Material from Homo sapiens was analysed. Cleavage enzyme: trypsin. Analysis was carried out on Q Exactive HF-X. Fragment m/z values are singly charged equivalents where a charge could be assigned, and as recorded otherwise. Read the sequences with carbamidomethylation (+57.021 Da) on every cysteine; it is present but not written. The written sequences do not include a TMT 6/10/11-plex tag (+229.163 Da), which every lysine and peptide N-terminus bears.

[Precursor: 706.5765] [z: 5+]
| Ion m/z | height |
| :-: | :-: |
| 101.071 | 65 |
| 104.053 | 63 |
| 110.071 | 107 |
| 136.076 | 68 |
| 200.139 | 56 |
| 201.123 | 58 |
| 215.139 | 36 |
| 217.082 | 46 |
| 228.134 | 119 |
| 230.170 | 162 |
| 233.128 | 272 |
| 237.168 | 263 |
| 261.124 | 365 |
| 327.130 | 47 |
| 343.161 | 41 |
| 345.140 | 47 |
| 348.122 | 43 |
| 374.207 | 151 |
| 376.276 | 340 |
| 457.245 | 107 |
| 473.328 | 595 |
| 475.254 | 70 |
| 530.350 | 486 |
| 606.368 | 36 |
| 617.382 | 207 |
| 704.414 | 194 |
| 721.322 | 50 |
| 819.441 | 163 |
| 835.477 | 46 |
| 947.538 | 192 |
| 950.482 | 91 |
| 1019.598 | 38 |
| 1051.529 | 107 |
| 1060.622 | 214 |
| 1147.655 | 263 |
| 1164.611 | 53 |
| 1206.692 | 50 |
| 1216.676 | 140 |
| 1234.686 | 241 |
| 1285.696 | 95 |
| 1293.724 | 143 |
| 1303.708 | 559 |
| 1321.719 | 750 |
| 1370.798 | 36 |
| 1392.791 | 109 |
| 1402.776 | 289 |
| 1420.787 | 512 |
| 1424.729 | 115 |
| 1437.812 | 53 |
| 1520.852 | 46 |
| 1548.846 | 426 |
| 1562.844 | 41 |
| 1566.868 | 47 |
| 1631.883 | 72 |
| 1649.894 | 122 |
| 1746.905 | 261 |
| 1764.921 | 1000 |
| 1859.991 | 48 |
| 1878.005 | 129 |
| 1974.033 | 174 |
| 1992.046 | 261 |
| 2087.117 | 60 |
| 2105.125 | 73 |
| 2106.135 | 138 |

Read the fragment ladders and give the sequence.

The precursor has m/z 706.5765 and charge 5+, which gives a neutral mass of 3527.846 Da.

y ladder, read from the C-terminal end, beginning with water plus a proton (19.018):
y1 376.276: +357.258 = K(+229.16)
y2 473.328: +97.052 = P
y3 530.350: +57.022 = G
y4 617.382: +87.032 = S
y5 704.414: +87.032 = S
y6 819.441: +115.027 = D
y7 950.482: +131.041 = M
y8 1051.529: +101.047 = T
y9 1164.611: +113.082 = L/I
y11 1424.729: +260.118 = a gap that may be L/I + M(+15.99), or P + Y (this step gives no order)
Last y -> MH+ (whole peptide): 2104.12 = residues not identified by this step

Reading from the N-terminal end, the b series starts at a proton (1.007):
b? 947.538: +946.531 = residues not identified by this step
b? 1060.622: +113.084 = L/I
b? 1147.655: +87.033 = S
b? 1234.686: +87.031 = S
b? 1321.719: +87.033 = S
b? 1420.787: +99.068 = V
b? 1548.846: +128.059 = Q
b? 1649.894: +101.048 = T
b? 1764.921: +115.027 = D
b? 1878.005: +113.084 = L/I
b? 1992.046: +114.041 = N
b? 2105.125: +113.079 = L/I

Result: [946.531 Da]LSSSVQTDLNL[260.118 Da]LTMDSSGPK, incomplete where a mass is shown. Read L as L or I.

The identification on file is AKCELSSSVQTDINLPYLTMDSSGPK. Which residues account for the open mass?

946.531 Da is [+229.1629]-AK[+229.1629]C[+57.0215]E, whose residues add up to 946.531.
260.118 Da is PY, whose residues add up to 260.116.
Total: 3527.846 Da calculated, 3527.846 Da from the precursor.

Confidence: 0.99
Labelled peaks:
m/z 101.071: imm. Q
m/z 104.053: imm. M
m/z 136.076: imm. Y
m/z 200.139: internal VQ-CO
m/z 201.123: internal LS
m/z 215.139: internal LT
m/z 217.082: internal TD
m/z 228.134: internal VQ
m/z 230.170: whole tag
m/z 233.128: internal PY-CO
m/z 237.168: y2^2
m/z 261.124: internal PY
m/z 327.130: internal QTD-H2O
m/z 343.161: internal DIN
m/z 345.140: internal QTD
m/z 348.122: internal TMD
m/z 374.207: internal LPY
m/z 376.276: y1
m/z 473.328: y2
m/z 475.254: internal PYLT
m/z 530.350: y3
m/z 617.382: y4
m/z 704.414: y5
m/z 721.322: internal PYLTMD
m/z 819.441: y6
m/z 947.538: b4
m/z 950.482: y7
m/z 1051.529: y8
m/z 1060.622: b5
m/z 1147.655: b6
m/z 1164.611: y9
m/z 1206.692: a7
m/z 1216.676: b7-H2O
m/z 1234.686: b7
m/z 1293.724: a8
m/z 1303.708: b8-H2O
m/z 1321.719: b8
m/z 1392.791: a9
m/z 1402.776: b9-H2O
m/z 1420.787: b9
m/z 1424.729: y11
m/z 1520.852: a10
m/z 1548.846: b10
m/z 1631.883: b11-H2O
m/z 1649.894: b11
m/z 1746.905: b12-H2O
m/z 1764.921: b12
m/z 1859.991: b13-H2O
m/z 1878.005: b13
m/z 1974.033: b14-H2O
m/z 1992.046: b14
m/z 2087.117: b15-H2O
m/z 2105.125: b15
m/z 2106.135: b15 13C